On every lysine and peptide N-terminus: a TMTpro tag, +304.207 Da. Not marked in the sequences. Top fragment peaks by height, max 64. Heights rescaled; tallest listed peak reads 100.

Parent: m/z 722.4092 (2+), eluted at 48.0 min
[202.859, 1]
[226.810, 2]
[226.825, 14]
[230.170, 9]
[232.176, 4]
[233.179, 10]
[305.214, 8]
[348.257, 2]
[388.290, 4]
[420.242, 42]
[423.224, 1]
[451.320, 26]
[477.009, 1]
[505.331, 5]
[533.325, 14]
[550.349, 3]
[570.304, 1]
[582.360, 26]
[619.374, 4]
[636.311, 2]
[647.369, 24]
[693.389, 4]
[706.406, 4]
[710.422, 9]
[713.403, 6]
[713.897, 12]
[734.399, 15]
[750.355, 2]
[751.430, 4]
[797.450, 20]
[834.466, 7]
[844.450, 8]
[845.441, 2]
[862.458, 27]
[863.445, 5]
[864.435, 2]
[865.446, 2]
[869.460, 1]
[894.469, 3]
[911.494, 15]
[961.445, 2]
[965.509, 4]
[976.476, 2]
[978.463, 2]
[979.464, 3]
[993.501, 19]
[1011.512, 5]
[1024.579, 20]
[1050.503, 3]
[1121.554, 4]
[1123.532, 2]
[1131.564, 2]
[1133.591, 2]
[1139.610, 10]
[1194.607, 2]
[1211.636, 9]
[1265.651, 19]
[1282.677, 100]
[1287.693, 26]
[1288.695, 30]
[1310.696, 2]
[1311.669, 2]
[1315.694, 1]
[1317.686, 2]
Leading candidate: DLNSQMK
Posterior probability: 0.99
Not ruled out: none
PTMs: only the fixed ones
Elemental formula: C49[13C]14H108N12[15N]4O19S
Theoretical neutral mass: 1442.8048 Da
Precursor mass error: -0.7 ppm
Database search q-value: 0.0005
Species: Bdellovibrio bacteriovorus
Order not shown by the fragments: none
Interpreted peaks: 451.320: y1, 582.360: y2, 710.422: y3, 797.450: y4, 911.494: y5, 1024.579: y6, 420.242: b1, 533.325: b2, 647.369: b3, 734.399: b4, 862.458: b5, 993.501: b6, 693.389: y3-NH3, 894.469: y5-NH3, 844.450: b5-H2O, 845.441: b5-NH3, 976.476: b6-NH3, 505.331: a2, 619.374: a3, 706.406: a4, 834.466: a5, 965.509: a6, 713.403: prec-H2O^2, 713.897: prec-NH3^2, 305.214: intact tag

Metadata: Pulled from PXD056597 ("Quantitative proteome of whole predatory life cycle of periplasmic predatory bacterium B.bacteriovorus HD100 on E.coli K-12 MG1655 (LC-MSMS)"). Species of origin: Bdellovibrio bacteriovorus HD100. Conditions of this sample: strain: HD100 and K-12 MG1655; material: cell pellet; genotype: wild type; medium: Ca/HEPES buffer. Peptides were produced with trypsin as the protease. Instrument | Orbitrap Fusion Lumos.